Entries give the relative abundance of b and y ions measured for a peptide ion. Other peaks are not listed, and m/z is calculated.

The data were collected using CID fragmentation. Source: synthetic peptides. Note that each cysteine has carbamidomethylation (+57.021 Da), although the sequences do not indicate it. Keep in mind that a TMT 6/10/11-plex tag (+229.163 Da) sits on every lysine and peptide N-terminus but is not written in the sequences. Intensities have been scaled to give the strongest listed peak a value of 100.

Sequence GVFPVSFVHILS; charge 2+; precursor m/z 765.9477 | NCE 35
469.277 3 y4+
533.328 2 b3+
568.345 1 y5+
600.342 89 b9++
622.856 2 y11++
656.884 100 b10++
713.426 72 b11++
715.414 2 y6+
729.450 4 b5+
816.482 2 b6+
963.550 4 b7+
998.567 1 y9+
1062.619 17 b8+

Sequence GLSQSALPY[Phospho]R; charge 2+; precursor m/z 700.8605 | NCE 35
287.192 10 b1+
400.276 16 b2+
418.149 7 y2+
487.308 11 b3+
515.201 71 y3+
615.366 19 b4+
628.285 24 y4+
702.398 1 b5+
773.435 52 b6+
786.355 20 y6+
886.520 100 b7+
983.572 5 b8+
1001.445 21 y8+
1114.529 5 y9+
1226.602 12 b9+

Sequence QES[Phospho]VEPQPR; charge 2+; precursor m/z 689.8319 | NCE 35
272.172 10 y2+
358.229 6 b1+
446.700 1 y7++
487.271 12 b2+
497.283 100 y4+
511.221 4 y8++
626.326 22 y5+
654.270 4 b3+
725.394 23 y6+
882.381 47 b5+
892.392 5 y7+
1107.492 14 b7+
1204.545 2 b8+

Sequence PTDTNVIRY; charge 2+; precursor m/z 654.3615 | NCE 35
338.182 2 y2+
428.271 5 b2+
451.266 4 y3+
491.254 4 y8++
543.298 100 b3+
550.335 18 y4+
563.825 77 b8++
644.345 4 b4+
664.378 2 y5+
758.388 14 b5+
765.425 91 y6+
857.457 21 b6+
880.452 5 y7+
970.541 14 b7+
981.500 4 y8+

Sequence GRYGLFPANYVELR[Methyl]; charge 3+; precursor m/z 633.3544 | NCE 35
189.135 2 y1+
302.219 28 y2+
303.682 7 b3++
332.192 1 b4++
388.734 2 b5++
431.261 2 y3+
462.269 4 b6++
488.267 6 y8++
510.795 5 b7++
530.330 4 y4+
546.314 5 b8++
603.335 8 b9++
606.356 2 b3+
618.343 2 y10++
646.854 3 y11++
663.378 1 b4+
684.867 20 b10++
693.393 4 y5+
734.401 19 b11++
776.462 3 b5+
798.922 100 b12++
807.436 7 y6+
855.464 9 b13++
878.473 4 y7+
923.530 5 b6+
975.526 10 y8+

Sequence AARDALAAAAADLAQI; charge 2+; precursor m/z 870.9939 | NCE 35
485.288 2 b8++
520.806 7 b9++
556.325 8 b10++
591.843 8 b11++
643.372 10 b4+
649.357 100 b12++
705.899 35 b13++
714.410 2 b5+
741.417 51 b14++
805.447 76 b15++
827.494 5 b6+
843.457 2 y9+
898.531 6 b7+
969.568 9 b8+
1040.605 9 b9+
1111.642 9 b10+
1182.679 7 b11+
1297.706 7 b12+
1410.790 5 b13+
1481.827 10 b14+

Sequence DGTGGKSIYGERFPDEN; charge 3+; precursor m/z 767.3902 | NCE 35
345.197 60 b1+
474.183 20 y4+
487.787 20 b6++
531.303 30 b7++
560.288 90 b4+
563.744 20 y9++
587.845 80 b8++
621.251 10 y5+
669.377 70 b9++
697.888 40 b10++
777.353 20 y6+
840.459 30 b12++
899.452 20 y14++
906.395 50 y7+
913.994 20 b13++
963.417 20 y8+
978.487 100 y16++
1020.034 10 b15++
1126.480 20 y9+

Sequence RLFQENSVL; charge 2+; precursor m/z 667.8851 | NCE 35
386.271 1 b1+
387.745 1 b4++
452.266 8 b5++
509.288 9 b6++
552.804 41 b7++
602.338 100 b8++
646.424 4 b3+
774.482 2 b4+
903.525 2 b5+
1017.568 2 b6+
1104.600 4 b7+

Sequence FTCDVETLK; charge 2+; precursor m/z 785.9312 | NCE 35
376.276 27 y1+
377.239 18 b1+
478.286 7 b2+
489.360 12 y2+
547.292 1 y7++
590.407 30 y3+
638.317 8 b3+
719.450 22 y4+
753.344 100 b4+
818.518 75 y5+
852.412 14 b5+
933.545 14 y6+
981.455 29 b6+
1082.503 14 b7+
1093.576 15 y7+
1194.624 37 y8+
1195.587 20 b8+

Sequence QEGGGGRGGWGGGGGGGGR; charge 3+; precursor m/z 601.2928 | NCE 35
175.119 1 y1+
230.617 9 y6++
232.140 1 y2+
346.183 3 y4+
358.229 16 b1+
403.205 4 y5+
436.233 16 b7++
460.226 6 y6+
464.744 4 b8++
487.271 27 b2+
493.254 6 b9++
517.248 9 y7+
544.293 8 b3+
572.771 12 y14++
574.269 22 y8+
586.294 13 b10++
614.805 6 b11++
629.793 5 y16++
631.291 51 y9+
643.315 8 b12++
658.336 100 b5+
671.826 9 b13++
700.337 8 b14++
715.357 10 b6+
722.825 43 y18++
728.848 14 b15++
757.358 14 b16++
785.869 26 b17++
814.380 44 b18++
817.370 6 y10+
874.391 6 y11+
931.413 26 y12+

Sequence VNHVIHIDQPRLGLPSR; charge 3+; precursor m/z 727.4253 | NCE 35
290.674 1 b3++
329.239 6 b1+
340.208 4 b4++
359.204 5 y3+
396.750 1 b5++
399.751 5 y7++
443.282 7 b2+
448.277 6 y8++
465.280 9 b6++
472.288 1 y4+
512.307 100 y9++
521.822 4 b7++
529.309 5 y5+
569.820 4 y10++
579.335 8 b8++
580.340 17 b3+
626.362 3 y11++
642.393 8 y6+
643.364 8 b9++
679.409 21 b4+
691.891 4 b10++
694.891 7 y12++
751.434 17 y13++
769.941 2 b11++
792.493 22 b5+
798.494 2 y7+
800.968 12 y14++
826.483 2 b12++
854.994 3 b13++
869.497 15 y15++
895.547 3 y8+
911.536 8 b14++
926.519 27 y16++
929.552 5 b6+
960.062 1 b15++
1003.578 23 b16++
1023.606 13 y9+
1042.636 3 b7+
1138.633 1 y10+
1157.663 41 b8+
1285.721 1 b9+

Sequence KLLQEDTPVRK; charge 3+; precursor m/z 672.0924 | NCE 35
364.753 2 y4++
376.276 8 y1+
407.302 3 b3++
415.276 100 y5++
471.331 2 b4++
472.790 10 y6++
535.852 2 b5++
587.428 4 b1+
593.366 10 b6++
601.341 2 y8++
631.445 2 y3+
643.890 6 b7++
657.883 11 y9++
700.512 2 b2+
714.425 4 y10++
728.498 2 y4+
813.596 2 b3+
820.001 3 b10++
829.546 13 y5+
941.655 1 b4+
944.573 1 y6+
1070.697 4 b5+
1185.724 36 b6+

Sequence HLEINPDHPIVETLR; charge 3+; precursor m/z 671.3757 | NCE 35
288.203 1 y2+
305.182 4 b3++
309.184 1 y5++
365.727 3 y6++
367.229 6 b1+
389.251 9 y3+
414.253 20 y7++
418.745 10 b5++
467.271 4 b6++
480.313 12 b2+
482.782 35 y8++
518.293 8 y4+
524.785 20 b7++
540.296 5 y9++
588.822 28 y10++
593.314 58 b8++
609.356 29 b3+
617.362 21 y5+
641.841 15 b9++
645.844 5 y11++
698.383 13 b10++
702.386 7 y12++
722.440 12 b4+
730.446 7 y6+
766.907 4 y13++
812.438 15 b12++
823.449 4 y14++
827.499 100 y7+
836.483 36 b5+
919.504 8 b14++
933.536 2 b6+
964.557 17 y8+
1048.562 33 b7+
1079.584 2 y9+
1176.637 4 y10+
1185.621 12 b8+
1290.680 1 y11+